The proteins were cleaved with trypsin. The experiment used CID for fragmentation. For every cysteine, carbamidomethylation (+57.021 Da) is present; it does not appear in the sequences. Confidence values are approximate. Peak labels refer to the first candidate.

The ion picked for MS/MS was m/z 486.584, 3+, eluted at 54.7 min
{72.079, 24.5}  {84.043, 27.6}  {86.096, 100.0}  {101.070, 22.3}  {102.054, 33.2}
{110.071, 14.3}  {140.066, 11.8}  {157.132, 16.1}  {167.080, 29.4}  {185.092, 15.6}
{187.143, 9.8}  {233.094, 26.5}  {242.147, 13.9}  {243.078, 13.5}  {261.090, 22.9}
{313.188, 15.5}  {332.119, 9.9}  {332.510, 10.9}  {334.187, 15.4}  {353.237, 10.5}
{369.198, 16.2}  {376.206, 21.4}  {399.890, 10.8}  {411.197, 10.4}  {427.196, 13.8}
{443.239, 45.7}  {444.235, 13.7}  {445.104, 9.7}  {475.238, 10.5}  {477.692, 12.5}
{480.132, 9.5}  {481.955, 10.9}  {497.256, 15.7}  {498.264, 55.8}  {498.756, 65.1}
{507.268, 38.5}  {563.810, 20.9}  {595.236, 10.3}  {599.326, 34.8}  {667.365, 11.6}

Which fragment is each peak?
86.096 [imm L/I], 498.756 [y9-NH3(2+)], 443.239 [y8(2+)], 507.268 [y9(2+)], 599.326 [y11(2+)], 102.054 [a1], 84.043 [imm E-H2O], 233.094 [a2], 72.079 [imm V], 261.090 [b2], 101.070 [imm Q], 376.206 [y10(3+)], 563.810 [y10(2+)], 369.198 [y3], 497.256 [y4], 313.188 [int. ALQ], 334.187 [y6(2+)], 110.071 [imm H], 427.196 [b4-H2O], 243.078 [b2-H2O], 667.365 [y6], 399.890 [y11(3+)]

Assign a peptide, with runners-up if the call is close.
EMALQFAAVQHGR
Posterior probability: 0.99